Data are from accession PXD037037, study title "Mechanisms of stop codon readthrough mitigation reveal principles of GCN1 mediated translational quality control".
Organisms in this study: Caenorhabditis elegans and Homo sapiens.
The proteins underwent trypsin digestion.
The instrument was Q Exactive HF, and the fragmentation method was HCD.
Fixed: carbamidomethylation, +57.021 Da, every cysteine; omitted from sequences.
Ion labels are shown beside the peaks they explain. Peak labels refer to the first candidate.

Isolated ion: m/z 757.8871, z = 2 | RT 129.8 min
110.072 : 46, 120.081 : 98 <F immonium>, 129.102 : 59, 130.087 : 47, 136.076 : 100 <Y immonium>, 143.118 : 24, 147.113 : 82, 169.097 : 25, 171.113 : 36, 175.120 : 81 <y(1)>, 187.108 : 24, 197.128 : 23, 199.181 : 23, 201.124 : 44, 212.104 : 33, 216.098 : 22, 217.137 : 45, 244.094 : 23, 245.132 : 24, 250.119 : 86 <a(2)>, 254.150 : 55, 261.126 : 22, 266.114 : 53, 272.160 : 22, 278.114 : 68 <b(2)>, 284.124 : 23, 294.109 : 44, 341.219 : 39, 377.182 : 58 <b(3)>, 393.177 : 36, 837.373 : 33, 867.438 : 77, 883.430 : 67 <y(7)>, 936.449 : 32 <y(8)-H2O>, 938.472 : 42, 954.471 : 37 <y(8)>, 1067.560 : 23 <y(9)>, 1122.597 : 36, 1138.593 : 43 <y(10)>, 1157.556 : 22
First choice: NYVALAP[+15.9949]GEYFVR
Confidence: 0.65
Close rivals: other (0.35)
Neutral mass: 1513.760 Da